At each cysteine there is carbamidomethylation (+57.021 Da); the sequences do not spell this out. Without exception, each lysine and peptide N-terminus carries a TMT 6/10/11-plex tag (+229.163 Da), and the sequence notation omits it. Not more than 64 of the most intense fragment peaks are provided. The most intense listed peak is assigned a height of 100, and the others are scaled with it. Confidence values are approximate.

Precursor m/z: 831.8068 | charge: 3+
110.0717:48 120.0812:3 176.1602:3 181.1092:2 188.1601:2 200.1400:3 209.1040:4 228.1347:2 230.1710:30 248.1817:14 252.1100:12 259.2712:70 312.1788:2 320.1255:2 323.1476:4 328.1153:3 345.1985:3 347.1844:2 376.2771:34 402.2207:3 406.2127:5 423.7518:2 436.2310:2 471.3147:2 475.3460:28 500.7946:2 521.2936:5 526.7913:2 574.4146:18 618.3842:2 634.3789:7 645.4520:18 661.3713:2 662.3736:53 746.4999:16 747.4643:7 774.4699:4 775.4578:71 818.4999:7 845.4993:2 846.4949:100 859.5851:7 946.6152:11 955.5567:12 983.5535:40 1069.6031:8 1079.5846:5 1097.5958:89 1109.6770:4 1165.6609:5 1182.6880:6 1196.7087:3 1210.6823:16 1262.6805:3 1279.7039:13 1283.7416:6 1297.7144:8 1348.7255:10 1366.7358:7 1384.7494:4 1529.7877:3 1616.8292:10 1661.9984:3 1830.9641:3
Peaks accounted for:
| m/z | ion |
|---|---|
| 376.2771 | y1 +K |
| 475.3460 | y2 +V |
| 574.4146 | y3 +V |
| 645.4520 | y4 +A |
| 746.4999 | y5 +T |
| 859.5851 | y6 +L |
| 946.6152 | y7 +S |
| 1109.6770 | y8 +Y |
| 1196.7087 | y9 +S |
| 1283.7416 | y10 +S |
| 345.1985 | b1 +D |
| 402.2207 | b2 +G |
| 662.3736 | b4 +FL |
| 775.4578 | b5 +L |
| 846.4949 | b6 +A |
| 983.5535 | b7 +H |
| 1097.5958 | b8 +N |
| 1210.6823 | b9 +I |
| 1297.7144 | b10 +S |
| 1384.7494 | b11 +S |
| 1079.5846 | b8-18 |
| 1279.7039 | b10-18 |
| 1366.7358 | b11-18 |
| 1529.7877 | b12-18 |
| 1616.8292 | b13-18 |
| 1830.9641 | b15-18 |
| 521.2936 | a3 |
| 634.3789 | a4 |
| 747.4643 | a5 |
| 818.4999 | a6 |
| 955.5567 | a7 |
| 1069.6031 | a8 |
| 1182.6880 | a9 |
| 181.1092 | int. AH-28 |
| 200.1400 | int. NI-28 |
| 209.1040 | int. AH |
| 228.1347 | int. NI |
| 252.1100 | int. HN |
| 323.1476 | int. AHN |
| 436.2310 | int. LAHN |
| 110.0717 | imm(H) |
| 120.0812 | imm(F) |
| 230.1710 | intact tag |
Call: DGFLLAHNISSYSLTAVVK (0.99)
Elemental formula: C109[13C]8H187N25[15N]2O32
Theoretical neutral mass: 2492.4045 Da
Precursor error: -2.4 ppm
Intensity explained: 84%
Bonds covered: 17 of 18
From protein: Enoyl-[acyl-carrier-protein] reductase [NADH] FabI (fabI, P54616)
Taxon: Bacillus subtilis
Residues the ladder does not order: F3-L4

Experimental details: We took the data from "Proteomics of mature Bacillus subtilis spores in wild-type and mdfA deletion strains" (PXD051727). Origin (species): Bacillus subtilis PY79. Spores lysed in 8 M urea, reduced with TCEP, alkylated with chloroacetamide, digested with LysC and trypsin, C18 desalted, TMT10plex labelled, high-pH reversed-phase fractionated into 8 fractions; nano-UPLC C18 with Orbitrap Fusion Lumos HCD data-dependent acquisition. Digestion enzyme: trypsin.